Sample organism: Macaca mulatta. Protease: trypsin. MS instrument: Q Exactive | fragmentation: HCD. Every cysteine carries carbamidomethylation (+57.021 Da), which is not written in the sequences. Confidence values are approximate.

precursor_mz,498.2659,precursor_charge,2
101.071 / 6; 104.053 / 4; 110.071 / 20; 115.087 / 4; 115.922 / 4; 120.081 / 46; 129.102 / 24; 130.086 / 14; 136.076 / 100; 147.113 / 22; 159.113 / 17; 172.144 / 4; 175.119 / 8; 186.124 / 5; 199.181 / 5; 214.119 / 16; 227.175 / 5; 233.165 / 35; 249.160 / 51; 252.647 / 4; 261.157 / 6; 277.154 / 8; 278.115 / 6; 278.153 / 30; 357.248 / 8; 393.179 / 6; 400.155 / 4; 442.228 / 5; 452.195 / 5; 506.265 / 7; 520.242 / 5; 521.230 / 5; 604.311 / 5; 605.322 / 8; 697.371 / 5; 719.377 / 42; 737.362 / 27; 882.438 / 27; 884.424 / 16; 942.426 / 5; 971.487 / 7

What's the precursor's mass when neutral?
It comes to 994.517 Da, via (m/z − 1.00728) × 2.

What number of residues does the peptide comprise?
8 amino acid residues.

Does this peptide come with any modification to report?
No modifications to list.

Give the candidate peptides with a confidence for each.
IYNVLDMK (prob. 99%)

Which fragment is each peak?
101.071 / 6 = ?; 104.053 / 4 = imm. M; 110.071 / 20 = ?; 115.087 / 4 = ?; 115.922 / 4 = ?; 120.081 / 46 = ?; 129.102 / 24 = y_1-18; 130.086 / 14 = y_1-17; 136.076 / 100 = imm. Y; 147.113 / 22 = y_1; 159.113 / 17 = ?; 172.144 / 4 = ?; 175.119 / 8 = ?; 186.124 / 5 = NV-28 internal; 199.181 / 5 = ?; 214.119 / 16 = NV internal; 227.175 / 5 = ?; 233.165 / 35 = ?; 249.160 / 51 = a_2; 252.647 / 4 = ?; 261.157 / 6 = ?; 277.154 / 8 = b_2; 278.115 / 6 = YN internal; 278.153 / 30 = y_2; 357.248 / 8 = ?; 393.179 / 6 = y_3; 400.155 / 4 = ?; 442.228 / 5 = NVLD internal; 452.195 / 5 = ?; 506.265 / 7 = y_4; 520.242 / 5 = ?; 521.230 / 5 = ?; 604.311 / 5 = ?; 605.322 / 8 = ?; 697.371 / 5 = ?; 719.377 / 42 = y_6; 737.362 / 27 = ?; 882.438 / 27 = y_7; 884.424 / 16 = ?; 942.426 / 5 = ?; 971.487 / 7 = ?